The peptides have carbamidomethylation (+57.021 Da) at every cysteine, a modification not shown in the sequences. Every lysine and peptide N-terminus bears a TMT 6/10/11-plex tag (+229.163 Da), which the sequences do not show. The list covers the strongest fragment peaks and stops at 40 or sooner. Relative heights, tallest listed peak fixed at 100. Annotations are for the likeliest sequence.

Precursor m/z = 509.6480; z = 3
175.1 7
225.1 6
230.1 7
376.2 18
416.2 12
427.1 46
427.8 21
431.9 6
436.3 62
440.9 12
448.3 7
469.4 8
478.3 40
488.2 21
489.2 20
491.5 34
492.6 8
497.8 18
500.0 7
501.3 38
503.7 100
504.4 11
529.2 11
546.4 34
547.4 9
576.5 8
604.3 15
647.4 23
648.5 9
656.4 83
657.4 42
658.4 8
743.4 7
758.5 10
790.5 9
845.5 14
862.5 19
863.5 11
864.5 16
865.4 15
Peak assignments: 376.2 = y1+ | 431.9 = b6-H2O++ | 436.3 = y6++ | 440.9 = b6++ | 491.5 = b7++ | 503.7 = prec-H2O+++ | 529.2 = y3-NH3+ | 546.4 = y3+ | 547.4 = y3+ M+1 | 576.5 = b9++ | 647.4 = y4+ | 648.5 = y4+ M+1 | 656.4 = b4+ | 657.4 = b4+ M+1 | 743.4 = b5+ | 862.5 = b6-H2O+ | 863.5 = b6-H2O+ M+1
Assignment: IVVDSHTGLK
Conf.: confident
Formula: C63[13C]8H121N15[15N]2O19; Monoisotopic mass: 1525.9234 Da; Error: -0.8 ppm; Intensity explained: 57%; Backbone bonds with an ion: 5 of 9; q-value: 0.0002; Neutral mass: 1525.922 Da; Order taken from the database: I1-D4, G8-L9

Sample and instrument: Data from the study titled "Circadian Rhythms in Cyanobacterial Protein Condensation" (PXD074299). Sample species: Synechococcus elongatus PCC 7942 = FACHB-805. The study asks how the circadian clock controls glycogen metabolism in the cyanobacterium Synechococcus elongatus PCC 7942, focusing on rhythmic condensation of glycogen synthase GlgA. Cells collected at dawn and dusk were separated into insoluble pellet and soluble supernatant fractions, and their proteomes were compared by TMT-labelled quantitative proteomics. Conditions of this sample: strain: PCC 7942; time: dusk; extract: insoluble pellet fraction. Digestion was done with trypsin. For these measurements the instrument was Orbitrap Fusion Lumos and fragmentation was done by CID. MS2 resolution: low (0.5 m/z tolerance).